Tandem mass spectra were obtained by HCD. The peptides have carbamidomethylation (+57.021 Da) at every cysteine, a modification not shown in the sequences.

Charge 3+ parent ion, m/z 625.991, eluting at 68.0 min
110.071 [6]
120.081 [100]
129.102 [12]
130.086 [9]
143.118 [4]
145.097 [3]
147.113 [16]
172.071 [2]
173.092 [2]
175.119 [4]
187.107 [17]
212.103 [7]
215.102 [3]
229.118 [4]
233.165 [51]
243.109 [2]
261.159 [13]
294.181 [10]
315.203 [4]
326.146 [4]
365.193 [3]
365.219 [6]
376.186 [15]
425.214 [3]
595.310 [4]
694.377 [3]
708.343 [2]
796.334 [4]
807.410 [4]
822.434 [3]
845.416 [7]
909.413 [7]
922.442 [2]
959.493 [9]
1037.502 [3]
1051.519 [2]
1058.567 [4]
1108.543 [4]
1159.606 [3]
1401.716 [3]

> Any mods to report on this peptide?
Negative.

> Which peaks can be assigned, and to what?
147.113 [y1]; 294.181 [y2]; 365.219 [y3]; 595.310 [y5]; 694.377 [y6]; 822.434 [y7]; 959.493 [y8]; 1058.567 [y9]; 1159.606 [y10]; 1401.716 [y14]; 261.159 [b2]; 376.186 [b3]; 129.102 [y1-H2O]; 130.086 [y1-NH3]; 233.165 [a2]; 145.097 [AT-CO internal]; 172.071 [GGG internal]; 173.092 [AT internal]; 187.107 [DV-CO internal]; 215.102 [DV internal]; 229.118 [LD internal]; 243.109 [GGGA internal]; 365.193 [VHQ internal]; 110.071 [imm H]; 120.081 [imm F]

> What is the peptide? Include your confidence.
* FLDVGGGATVHQVTEAFK (very strong)